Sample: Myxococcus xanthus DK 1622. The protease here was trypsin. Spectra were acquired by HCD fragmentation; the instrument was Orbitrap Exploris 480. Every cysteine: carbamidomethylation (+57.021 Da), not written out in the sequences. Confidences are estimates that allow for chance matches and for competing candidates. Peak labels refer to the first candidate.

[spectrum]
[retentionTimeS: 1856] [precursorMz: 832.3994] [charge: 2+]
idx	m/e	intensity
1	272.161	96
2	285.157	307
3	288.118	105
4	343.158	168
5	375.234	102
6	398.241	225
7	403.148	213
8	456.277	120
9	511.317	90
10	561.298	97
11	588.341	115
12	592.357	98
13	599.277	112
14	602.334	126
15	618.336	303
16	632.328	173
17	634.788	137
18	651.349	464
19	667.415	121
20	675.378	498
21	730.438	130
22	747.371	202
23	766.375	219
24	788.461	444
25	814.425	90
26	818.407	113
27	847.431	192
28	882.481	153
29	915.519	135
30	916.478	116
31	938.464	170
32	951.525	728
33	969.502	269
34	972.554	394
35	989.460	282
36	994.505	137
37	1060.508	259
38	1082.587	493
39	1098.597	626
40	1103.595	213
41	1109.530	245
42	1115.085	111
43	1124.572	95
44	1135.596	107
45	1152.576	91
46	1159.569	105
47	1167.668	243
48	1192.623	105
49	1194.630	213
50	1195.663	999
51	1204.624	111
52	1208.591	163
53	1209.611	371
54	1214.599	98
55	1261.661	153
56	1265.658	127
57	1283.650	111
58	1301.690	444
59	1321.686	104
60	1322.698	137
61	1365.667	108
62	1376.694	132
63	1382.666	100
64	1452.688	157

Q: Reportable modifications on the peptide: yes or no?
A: No, nothing to report.

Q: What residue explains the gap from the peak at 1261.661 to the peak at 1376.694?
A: The gap comes to 115.033. The residue that fits is aspartate (D), residue mass 115.027.

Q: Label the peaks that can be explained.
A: y5 588.34; y6 675.38; y7 788.46; y8 951.53; y9 1098.60; y10 1261.66; y11 1376.69; b3 288.12; b4 403.15

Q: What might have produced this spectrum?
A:
1. TGEDYFYISSNLVR, 99%